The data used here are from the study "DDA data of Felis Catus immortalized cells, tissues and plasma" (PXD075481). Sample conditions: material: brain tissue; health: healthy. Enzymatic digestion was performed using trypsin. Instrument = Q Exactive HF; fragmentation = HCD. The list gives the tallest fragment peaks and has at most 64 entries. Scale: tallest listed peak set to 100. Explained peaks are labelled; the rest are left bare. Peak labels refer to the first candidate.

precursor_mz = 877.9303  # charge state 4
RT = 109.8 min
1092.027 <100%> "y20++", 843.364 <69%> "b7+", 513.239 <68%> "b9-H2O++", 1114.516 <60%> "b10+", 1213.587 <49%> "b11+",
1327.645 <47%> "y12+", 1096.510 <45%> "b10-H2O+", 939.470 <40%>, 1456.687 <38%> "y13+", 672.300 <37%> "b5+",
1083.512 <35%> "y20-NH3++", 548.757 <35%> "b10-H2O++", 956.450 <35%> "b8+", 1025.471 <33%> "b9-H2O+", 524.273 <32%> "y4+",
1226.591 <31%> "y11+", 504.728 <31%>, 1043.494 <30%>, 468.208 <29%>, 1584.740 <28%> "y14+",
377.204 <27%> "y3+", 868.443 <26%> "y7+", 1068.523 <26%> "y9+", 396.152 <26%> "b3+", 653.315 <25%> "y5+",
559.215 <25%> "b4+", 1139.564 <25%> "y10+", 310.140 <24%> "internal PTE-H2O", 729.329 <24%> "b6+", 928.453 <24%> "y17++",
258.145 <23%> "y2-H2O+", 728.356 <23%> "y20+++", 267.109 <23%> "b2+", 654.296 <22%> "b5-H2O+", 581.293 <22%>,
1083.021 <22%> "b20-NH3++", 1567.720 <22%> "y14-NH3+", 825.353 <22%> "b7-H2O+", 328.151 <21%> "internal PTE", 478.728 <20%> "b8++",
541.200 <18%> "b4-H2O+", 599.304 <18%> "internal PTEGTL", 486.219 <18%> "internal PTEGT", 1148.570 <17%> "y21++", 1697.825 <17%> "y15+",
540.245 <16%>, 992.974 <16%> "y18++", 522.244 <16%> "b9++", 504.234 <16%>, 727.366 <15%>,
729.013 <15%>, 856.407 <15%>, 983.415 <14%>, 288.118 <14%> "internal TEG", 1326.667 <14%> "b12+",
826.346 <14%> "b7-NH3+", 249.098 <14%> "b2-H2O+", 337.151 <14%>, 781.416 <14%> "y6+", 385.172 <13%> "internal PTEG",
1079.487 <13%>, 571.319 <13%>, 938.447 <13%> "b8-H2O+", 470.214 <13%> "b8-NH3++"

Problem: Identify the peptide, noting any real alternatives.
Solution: EHEYLGNLSAVLPTEGTLQETSAEASKEFTEK
How sure: 0.99

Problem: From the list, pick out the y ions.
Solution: y3, y4, y5, y6, y7, y9, y10, y11, y12, y13, y14, y15, y17, y18, y20 and y21.